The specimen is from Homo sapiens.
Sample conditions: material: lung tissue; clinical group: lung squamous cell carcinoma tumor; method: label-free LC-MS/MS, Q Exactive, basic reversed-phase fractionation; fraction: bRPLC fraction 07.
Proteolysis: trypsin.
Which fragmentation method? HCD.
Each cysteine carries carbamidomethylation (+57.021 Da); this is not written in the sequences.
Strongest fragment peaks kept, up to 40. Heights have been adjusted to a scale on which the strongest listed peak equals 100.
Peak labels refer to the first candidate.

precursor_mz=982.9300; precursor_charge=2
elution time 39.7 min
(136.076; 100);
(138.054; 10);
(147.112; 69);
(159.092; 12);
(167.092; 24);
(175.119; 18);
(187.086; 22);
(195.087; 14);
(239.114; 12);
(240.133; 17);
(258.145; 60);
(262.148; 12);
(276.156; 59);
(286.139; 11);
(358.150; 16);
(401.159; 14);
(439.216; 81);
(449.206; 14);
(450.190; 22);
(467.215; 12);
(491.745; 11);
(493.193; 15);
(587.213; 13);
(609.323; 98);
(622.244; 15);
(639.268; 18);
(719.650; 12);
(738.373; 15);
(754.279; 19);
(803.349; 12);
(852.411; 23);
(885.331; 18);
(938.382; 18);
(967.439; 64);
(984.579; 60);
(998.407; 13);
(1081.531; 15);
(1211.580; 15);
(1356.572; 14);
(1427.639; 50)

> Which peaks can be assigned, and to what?
147.112 -> y1; 276.156 -> y2; 439.216 -> y3; 609.323 -> y5; 852.411 -> y7; 967.439 -> y8; 1211.580 -> y10; 1427.639 -> y12; 401.159 -> b3; 639.268 -> b5; 754.279 -> b6; 885.331 -> b7; 998.407 -> b8; 258.145 -> y2-H2O; 622.244 -> b5-NH3; 167.092 -> int(GH-CO); 195.087 -> int(GH); 239.114 -> int(HT); 286.139 -> int(DGL); 449.206 -> int(DGLY); 136.076 -> imm. Y; 159.092 -> imm. W

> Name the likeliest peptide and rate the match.
[Carbamyl]-WNGHTDMIDQDGLYEK
Probability correct: 99%
Could also be: -

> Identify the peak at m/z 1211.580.
The ion y10 accounts for m/z 1211.580: the last 10 residues (MIDQDGLYEK), charge 1+.